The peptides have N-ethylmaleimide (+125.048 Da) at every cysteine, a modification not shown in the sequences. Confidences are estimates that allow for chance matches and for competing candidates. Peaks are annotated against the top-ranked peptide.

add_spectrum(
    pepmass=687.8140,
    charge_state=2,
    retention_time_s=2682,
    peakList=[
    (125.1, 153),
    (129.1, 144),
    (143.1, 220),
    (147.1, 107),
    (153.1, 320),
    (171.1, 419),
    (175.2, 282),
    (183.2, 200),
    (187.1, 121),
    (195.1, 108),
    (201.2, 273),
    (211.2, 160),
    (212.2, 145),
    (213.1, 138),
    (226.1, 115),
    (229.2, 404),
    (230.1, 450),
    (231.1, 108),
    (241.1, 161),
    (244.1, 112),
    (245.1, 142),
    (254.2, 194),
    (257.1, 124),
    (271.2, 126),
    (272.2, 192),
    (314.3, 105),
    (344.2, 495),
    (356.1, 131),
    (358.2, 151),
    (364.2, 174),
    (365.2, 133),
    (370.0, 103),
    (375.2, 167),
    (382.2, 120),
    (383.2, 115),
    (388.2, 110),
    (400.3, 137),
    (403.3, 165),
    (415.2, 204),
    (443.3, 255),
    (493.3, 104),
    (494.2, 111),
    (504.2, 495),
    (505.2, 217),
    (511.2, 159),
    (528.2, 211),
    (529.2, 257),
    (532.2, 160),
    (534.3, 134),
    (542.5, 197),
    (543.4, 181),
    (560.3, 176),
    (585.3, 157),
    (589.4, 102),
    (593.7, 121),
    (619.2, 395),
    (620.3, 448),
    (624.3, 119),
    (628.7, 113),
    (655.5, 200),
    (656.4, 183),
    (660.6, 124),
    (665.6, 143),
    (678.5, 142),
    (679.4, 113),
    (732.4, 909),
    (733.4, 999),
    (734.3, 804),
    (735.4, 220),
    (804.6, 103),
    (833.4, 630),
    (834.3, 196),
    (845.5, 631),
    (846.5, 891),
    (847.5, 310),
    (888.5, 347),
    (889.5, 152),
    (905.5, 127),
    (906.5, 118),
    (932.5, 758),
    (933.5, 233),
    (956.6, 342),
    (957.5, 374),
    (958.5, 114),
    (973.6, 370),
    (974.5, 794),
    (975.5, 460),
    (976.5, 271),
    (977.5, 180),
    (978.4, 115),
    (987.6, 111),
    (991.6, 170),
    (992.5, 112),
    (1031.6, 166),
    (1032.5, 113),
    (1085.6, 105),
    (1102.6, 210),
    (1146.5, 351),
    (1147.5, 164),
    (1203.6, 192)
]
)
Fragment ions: 175.2 y1 | 403.3 y2 | 532.2 y3 | 734.3 y5 | 833.4 y6 | 932.5 y7 | 1031.6 y8 | 1146.5 y9 | 229.2 b2 | 344.2 b3 | 443.3 b4 | 211.2 b2-H2O | 201.2 a2 | 415.2 a4 | 735.4 y5 iso1 | 834.3 y6 iso1 | 933.5 y7 iso1 | 1032.5 y8 iso1 | 1147.5 y9 iso1
Match: VEDVVVSDECR
Confidence: very high, 99%
PTMs: only the fixed ones | Error: +0.1 ppm | Explained intensity: 25% | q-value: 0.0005 | Order not fixed by the main ion series: V1-E2, S7-D8

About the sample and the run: The study's record names Homo sapiens and Mus musculus. Experimental condition: extract: in-gel tryptic digest. Digest: trypsin. Run on Orbitrap Fusion Lumos, fragmented with HCD. Fragment tolerance: 0.5 m/z.